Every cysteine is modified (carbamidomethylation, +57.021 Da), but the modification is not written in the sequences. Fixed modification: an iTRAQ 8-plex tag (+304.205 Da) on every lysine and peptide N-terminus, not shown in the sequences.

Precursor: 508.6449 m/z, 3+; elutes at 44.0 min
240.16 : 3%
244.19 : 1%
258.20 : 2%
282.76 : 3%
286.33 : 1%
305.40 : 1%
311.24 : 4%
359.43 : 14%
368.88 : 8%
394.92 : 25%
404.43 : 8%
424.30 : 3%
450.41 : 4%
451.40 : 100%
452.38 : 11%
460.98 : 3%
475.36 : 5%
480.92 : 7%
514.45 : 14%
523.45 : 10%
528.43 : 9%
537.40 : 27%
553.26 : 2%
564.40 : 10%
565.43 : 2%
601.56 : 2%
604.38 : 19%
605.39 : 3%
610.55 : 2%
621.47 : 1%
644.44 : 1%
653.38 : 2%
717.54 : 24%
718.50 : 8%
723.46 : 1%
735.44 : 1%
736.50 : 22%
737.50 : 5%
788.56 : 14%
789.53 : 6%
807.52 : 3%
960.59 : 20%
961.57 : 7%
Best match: GLELAN[Deamidated]GIK (confident)
Theoretical neutral mass: 1522.9180 Da | Mass error: -3.4 ppm | Explained intensity: 85% | Cleavages seen: 7 of 8 | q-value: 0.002 | Protein match: Insulin-degrading enzyme (Ide, P35559) | Order not fixed by the main ion series: G1-L2
Peaks accounted for: 451.40 = y(1)+ +K, 564.40 = y(2)+ +I, 282.76 = y(2)++, 621.47 = y(3)+ +G, 311.24 = y(3)++, 736.50 = y(4)+ +N[Deamidated], 368.88 = y(4)++, 807.52 = y(5)+ +A, 404.43 = y(5)++, 460.98 = y(6)++ +L, 475.36 = b(2)+ +GL, 604.38 = b(3)+ +E, 717.54 = b(4)+ +L, 359.43 = b(4)++, 788.56 = b(5)+ +A, 394.92 = b(5)++, 960.59 = b(7)+ +N[Deamidated]G, 480.92 = b(7)++, 537.40 = b(8)++ +I, 528.43 = b(8)-H2O++, 565.43 = y(2)+ isotope, 605.39 = b(3)+ isotope, 718.50 = b(4)+ isotope, 737.50 = y(4)+ isotope, 789.53 = b(5)+ isotope, 961.57 = b(7)+ isotope

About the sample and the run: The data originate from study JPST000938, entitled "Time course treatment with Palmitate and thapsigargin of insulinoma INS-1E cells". Sample species: Rattus rattus. Proteolytic enzyme: trypsin. Spectra were recorded on LTQ Orbitrap Velos using CID fragmentation. Fragment tolerance: 0.5 m/z.